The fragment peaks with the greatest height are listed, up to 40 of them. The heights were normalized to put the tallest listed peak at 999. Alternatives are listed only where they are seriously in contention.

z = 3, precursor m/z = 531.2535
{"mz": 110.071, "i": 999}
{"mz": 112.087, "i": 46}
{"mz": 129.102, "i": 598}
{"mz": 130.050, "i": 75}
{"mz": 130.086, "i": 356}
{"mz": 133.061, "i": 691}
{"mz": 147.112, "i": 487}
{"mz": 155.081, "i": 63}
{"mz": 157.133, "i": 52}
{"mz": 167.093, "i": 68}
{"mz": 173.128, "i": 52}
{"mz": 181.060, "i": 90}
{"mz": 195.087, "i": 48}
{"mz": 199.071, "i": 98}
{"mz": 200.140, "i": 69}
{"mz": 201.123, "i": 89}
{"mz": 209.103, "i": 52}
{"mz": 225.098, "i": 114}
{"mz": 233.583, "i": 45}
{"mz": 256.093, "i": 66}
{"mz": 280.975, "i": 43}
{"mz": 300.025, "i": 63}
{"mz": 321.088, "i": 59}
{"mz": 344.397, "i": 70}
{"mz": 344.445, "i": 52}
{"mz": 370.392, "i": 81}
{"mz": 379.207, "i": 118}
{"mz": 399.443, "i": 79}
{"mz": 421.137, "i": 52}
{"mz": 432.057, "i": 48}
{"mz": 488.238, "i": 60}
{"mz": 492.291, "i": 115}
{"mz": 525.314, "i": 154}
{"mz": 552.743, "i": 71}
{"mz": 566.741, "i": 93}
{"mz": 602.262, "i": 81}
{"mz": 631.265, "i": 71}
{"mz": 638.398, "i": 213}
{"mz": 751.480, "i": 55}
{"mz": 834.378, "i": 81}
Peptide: HSC(gsh)AHLLGHAIK
Confidence: 85%
Runners-up: none of these, 15%
Monoisotopic mass: 1590.7395 Da
Precursor mass error: -0.5 ppm
Matched intensity: 58%
Backbone bonds with an ion: 6 of 11
Ions assigned: 110.071 = Imm-H, 129.102 = y1-H2O, 130.086 = y1-NH3, 147.112 = y1, 167.093 = internal GH-CO, 195.087 = internal GH, 209.103 = internal AH, 225.098 = b2, 379.207 = internal LGHA, 421.137 = b5++, 525.314 = y5, 631.265 = b9++, 638.398 = y6, 751.480 = y7

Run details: The sample: material: cell-free expression reaction (PURE system); time: 16 h at 37 °C; extract: tryptic digest. Digestion enzyme: trypsin. Mass spectrometer used: Q Exactive.